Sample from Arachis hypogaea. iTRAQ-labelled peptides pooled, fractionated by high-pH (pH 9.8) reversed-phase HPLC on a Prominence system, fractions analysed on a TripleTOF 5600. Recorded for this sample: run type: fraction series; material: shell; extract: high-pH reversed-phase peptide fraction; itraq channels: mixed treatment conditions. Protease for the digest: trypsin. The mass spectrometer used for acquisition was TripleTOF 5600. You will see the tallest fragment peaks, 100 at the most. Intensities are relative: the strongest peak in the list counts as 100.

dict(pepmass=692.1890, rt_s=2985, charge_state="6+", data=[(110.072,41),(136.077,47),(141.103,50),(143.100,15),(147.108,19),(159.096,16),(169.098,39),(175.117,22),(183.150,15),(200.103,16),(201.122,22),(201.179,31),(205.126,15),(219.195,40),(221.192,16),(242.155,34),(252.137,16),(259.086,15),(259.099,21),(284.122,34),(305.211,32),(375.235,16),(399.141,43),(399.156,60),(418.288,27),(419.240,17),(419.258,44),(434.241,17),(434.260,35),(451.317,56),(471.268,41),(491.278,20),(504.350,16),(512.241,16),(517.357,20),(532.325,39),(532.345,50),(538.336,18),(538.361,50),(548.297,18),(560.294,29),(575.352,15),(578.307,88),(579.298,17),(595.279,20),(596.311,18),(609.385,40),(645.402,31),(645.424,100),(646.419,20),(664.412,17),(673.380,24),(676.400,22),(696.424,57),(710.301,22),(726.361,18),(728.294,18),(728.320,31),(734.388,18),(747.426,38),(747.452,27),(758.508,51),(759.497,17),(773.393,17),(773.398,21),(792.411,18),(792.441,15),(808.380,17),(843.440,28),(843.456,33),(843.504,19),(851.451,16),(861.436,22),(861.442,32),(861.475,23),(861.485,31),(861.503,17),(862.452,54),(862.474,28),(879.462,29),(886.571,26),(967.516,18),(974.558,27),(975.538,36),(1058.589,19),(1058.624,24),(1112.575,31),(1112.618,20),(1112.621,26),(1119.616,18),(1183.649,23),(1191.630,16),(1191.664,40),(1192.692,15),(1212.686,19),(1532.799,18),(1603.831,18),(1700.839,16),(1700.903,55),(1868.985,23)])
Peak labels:
- 175.117: y1 +R
- 375.235: y3 +LS
- 575.352: y5 +TV
- 676.400: y6 +T
- 747.426: y7 +A
- 862.452: y8 +D
- 975.538: y9 +L
- 1112.618: y10 +H
- 1183.649: y11 +A
- 1532.799: y14 +TTF
- 1603.831: y15 +A
- 1700.903: y16 +P
- 1868.985: y18 +PA
- 434.260: b1 +[iTRAQ8plex]-E
- 491.278: b2 +G
- 578.307: b3 +S
- 792.441: b5 +IT
- 879.462: b6 +S
- 1191.664: b9 +IQA
- 548.297: y10-NH3++
- 560.294: b3-H2O
- 673.380: b4-H2O
- 861.475: b6-H2O
- 974.558: b7-H2O
- 284.122: int PAD
- 110.072: H immonium
- 136.077: Y immonium
- 305.211: intact tag
Peptide call: [iTRAQ8plex]-EGSITSIQAVYVPADDLTDPAPATTFAHLDATTVLSR
Match confidence: very strong, 99%
Modifications: an iTRAQ 8-plex tag on the N-terminus; Molecular formula: C176[13C]7H291N46[15N]O62; Monoisotopic mass: 4147.1268 Da; Precursor error: -8.8 ppm; Observed mass: 4147.090 Da; Order taken from the database: I4-T5, I7-A9, V10-D19, P20-A21, T24-F26, T33-V34, L35-S36
Likely interfering peptide: [iTRAQ8plex]-NLILQGDATFSASK[iTRAQ8plex] (3+, m/z 691.72): y1 451.317, y3 609.385, b3 645.424, y4 696.424, b4 758.508, b5 886.571